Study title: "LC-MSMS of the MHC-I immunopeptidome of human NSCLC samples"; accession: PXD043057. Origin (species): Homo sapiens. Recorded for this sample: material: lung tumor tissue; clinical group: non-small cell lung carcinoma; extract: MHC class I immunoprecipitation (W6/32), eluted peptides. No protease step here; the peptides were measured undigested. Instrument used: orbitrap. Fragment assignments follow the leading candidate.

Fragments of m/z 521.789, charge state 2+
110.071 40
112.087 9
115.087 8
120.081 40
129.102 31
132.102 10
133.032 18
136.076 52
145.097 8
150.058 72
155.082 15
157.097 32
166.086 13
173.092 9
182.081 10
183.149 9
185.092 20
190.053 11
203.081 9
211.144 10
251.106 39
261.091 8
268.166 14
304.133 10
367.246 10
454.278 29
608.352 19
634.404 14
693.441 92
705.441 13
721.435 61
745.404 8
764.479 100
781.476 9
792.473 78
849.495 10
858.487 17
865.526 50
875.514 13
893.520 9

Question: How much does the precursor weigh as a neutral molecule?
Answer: M = (m/z − 1.00728) × 2 = 1041.563 Da.

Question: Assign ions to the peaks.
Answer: 150.058 y(1) | 251.106 y(2) | 745.404 y(7) | 858.487 y(8) | 185.092 b(2) | 454.278 b(4) | 608.352 b(6) | 721.435 b(7) | 792.473 b(8) | 893.520 b(9) | 304.133 y(3)-H2O | 875.514 b(9)-H2O | 157.097 a(2) | 693.441 a(7) | 764.479 a(8) | 865.526 a(9) | 268.166 internal PGL | 367.246 internal PLR | 634.404 internal PLRPGL | 112.087 Imm-R-NH3

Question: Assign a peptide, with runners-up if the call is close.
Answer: SPLRPGLATM
Est. probability: 99%